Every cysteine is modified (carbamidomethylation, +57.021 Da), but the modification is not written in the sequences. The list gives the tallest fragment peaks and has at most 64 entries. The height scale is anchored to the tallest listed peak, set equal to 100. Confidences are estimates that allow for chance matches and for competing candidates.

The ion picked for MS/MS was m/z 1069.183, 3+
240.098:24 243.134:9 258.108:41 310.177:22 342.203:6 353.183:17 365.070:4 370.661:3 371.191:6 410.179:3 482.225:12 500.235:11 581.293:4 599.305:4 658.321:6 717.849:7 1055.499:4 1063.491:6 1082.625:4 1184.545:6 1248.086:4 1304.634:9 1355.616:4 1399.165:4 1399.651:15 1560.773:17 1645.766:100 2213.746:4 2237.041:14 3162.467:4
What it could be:
  EQLEVIEKLFESDPDNRVNYEGQYYK 0.90
Modified residues: none | Monoisotopic mass: 3204.5251 Da | Matched intensity: 81% | Bond coverage: 9 of 25 | Precursor neutral mass: 3204.527 Da
Fragment matches: y13 1645.766, b2 258.108, b2-H2O 240.098, y2 310.177, b13 1560.773, b3-H2O 353.183, y18 2237.041, b4-H2O 482.225, b4 500.235, internal LE 243.134, p-NH3+++ 1063.491, internal LEV 342.203, b3 371.191, y5 658.321, b5 599.305, b5-H2O 581.293, b9 1082.625

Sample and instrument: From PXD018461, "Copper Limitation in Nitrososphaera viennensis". Taxonomy: Nitrososphaera viennensis EN76. Sample conditions: strain: EN76; material: cells; treatment: copper limitation (TETA chelator); time: 13 days; extract: TRIzol protein extract. Enzymatic digestion was performed using trypsin. Instrument of acquisition: Q Exactive Plus. Multiply charged fragments may be listed at their singly charged m/z, since the data were charge-deconvoluted.